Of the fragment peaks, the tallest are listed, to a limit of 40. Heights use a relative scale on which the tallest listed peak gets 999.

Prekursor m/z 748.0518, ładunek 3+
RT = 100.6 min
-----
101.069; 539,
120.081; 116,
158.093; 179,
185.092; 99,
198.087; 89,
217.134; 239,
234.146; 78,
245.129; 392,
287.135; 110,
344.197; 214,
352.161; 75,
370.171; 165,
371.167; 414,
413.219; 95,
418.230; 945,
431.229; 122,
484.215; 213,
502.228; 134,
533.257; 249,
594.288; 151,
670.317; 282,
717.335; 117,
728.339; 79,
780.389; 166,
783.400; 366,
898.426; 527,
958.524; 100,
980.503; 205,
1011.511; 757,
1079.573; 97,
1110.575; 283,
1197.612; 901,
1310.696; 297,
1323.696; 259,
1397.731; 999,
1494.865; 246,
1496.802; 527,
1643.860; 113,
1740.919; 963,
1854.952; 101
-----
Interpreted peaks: 234.15 (y(2)); 418.23 (y(4)); 533.26 (y(5)); 670.32 (y(6)); 783.40 (y(7)); 898.43 (y(8)); 1011.51 (y(9)); 1110.58 (y(10)); 1197.61 (y(11)); 1310.70 (y(12)); 1397.73 (y(13)); 1496.80 (y(14)); 1643.86 (y(15)); 1740.92 (y(16)); 1854.95 (y(17)); 287.14 (b(3)); 502.23 (b(5)); 370.17 (b(4)-H2O); 484.22 (b(5)-H2O); 728.34 (b(7)-H2O); 101.07 (a(1)); 158.09 (a(2)); 185.09 (internal PS); 217.13 (internal PF-CO); 245.13 (internal PF); 344.20 (internal PFV); 431.23 (internal PFVS); 120.08 (immonium F)
Match: (cam)-AGTTNPFVSLSVIDLHDPSSK
Probability: 70%
Observed mass: 2241.134 Da

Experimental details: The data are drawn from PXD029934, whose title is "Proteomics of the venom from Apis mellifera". The analysed material came from Apis mellifera. The sample: material: crude venom. Proteolytic enzyme: trypsin. Which instrument? Q Exactive HF-X.